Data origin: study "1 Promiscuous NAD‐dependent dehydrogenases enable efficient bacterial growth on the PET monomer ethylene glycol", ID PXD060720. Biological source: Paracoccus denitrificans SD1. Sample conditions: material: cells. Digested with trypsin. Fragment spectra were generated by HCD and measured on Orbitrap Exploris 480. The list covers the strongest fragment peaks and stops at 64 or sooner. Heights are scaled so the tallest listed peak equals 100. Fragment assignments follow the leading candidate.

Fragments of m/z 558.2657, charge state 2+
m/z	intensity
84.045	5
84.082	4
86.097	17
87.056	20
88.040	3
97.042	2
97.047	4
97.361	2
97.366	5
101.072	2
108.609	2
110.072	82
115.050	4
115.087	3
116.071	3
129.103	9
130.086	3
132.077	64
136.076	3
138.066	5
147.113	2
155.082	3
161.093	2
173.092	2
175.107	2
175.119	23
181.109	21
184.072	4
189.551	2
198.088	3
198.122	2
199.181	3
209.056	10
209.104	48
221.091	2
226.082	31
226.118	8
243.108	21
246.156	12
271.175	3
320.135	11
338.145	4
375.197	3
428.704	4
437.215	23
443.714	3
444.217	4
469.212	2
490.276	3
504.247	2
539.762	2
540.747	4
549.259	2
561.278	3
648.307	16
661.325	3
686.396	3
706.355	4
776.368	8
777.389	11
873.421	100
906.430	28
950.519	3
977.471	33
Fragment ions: 84.05 imm. E-H2O | 87.06 a1 | 101.07 imm. Q | 175.12 y1 | 226.08 b2-NH3 | 243.11 b2 | 246.16 y2 | 375.20 y3 | 428.70 y7-NH3++ | 437.22 y7++ | 549.26 parent-H2O++ | 561.28 y4 | 648.31 y5 | 776.37 y6 | 873.42 y7
Potential peptides:
- NQPQSWEAR: secure
Modifications: none; Mass error: +1.1 ppm; Explained intensity: 38%; From protein: Aminotransferase (Pden_3984, A1B956); Location: 2-10; Protein's organism: Paracoccus denitrificans